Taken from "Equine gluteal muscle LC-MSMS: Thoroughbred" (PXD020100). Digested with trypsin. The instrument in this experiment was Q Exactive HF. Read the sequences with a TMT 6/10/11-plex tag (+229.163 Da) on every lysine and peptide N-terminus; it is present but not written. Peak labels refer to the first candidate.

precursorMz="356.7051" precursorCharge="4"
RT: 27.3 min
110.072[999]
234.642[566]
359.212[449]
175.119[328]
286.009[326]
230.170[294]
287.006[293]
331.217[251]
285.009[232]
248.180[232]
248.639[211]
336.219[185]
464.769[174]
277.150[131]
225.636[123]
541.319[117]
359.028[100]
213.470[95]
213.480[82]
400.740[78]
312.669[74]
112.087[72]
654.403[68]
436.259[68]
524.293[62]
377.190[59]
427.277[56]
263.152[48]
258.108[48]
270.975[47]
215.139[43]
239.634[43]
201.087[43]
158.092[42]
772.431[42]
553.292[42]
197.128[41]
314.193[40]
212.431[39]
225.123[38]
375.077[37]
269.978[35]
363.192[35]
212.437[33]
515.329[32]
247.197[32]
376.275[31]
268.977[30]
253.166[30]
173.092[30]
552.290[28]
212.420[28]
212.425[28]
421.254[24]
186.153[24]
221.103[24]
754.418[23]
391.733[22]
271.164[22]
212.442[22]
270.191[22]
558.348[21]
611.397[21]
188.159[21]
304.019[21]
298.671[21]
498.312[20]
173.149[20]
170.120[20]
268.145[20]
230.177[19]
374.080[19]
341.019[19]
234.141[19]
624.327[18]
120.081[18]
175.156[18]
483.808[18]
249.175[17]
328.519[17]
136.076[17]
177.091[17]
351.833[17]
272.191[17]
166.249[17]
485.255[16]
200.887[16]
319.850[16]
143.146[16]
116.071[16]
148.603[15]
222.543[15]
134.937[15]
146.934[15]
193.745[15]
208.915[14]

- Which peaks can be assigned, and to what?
  175.119 [y1 +R] | 331.217 [y2 +R] | 558.348 [y4 +NL] | 336.219 [y5++ +L] | 400.740 [y6++ +E] | 436.259 [y7++ +A] | 464.769 [y8++ +G] | 359.212 [b1 +E] | 248.639 [b2++ +H] | 553.292 [b3 +G] | 277.150 [b3++] | 624.327 [b4 +A] | 312.669 [b4++] | 377.190 [b5++ +E] | 158.092 [y1-NH3] | 314.193 [y2-NH3] | 427.277 [y3-NH3] | 541.319 [y4-NH3] | 271.164 [y4-NH3++] | 654.403 [y5-NH3] | 391.733 [y6-H2O++] | 524.293 [y9-H2O++] | 239.634 [b2-H2O++] | 268.145 [b3-H2O++] | 173.092 [int AE-CO] | 201.087 [int AE] | 258.108 [int GAE] | 270.191 [int LR] | 110.072 [immonium H] | 112.087 [immonium R-NH3] | 230.170 [intact tag]

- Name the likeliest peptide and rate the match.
  EHGAELNLRR
Match confidence: 99%

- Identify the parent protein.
  Glucose-6-phosphate isomerase (GPI, A0A9L0SXU9), residues 107 to 116.

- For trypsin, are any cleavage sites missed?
  The chain stayed uncut after R9, which makes 1.

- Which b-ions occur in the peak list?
  b1, b2, b3, b4 and b5.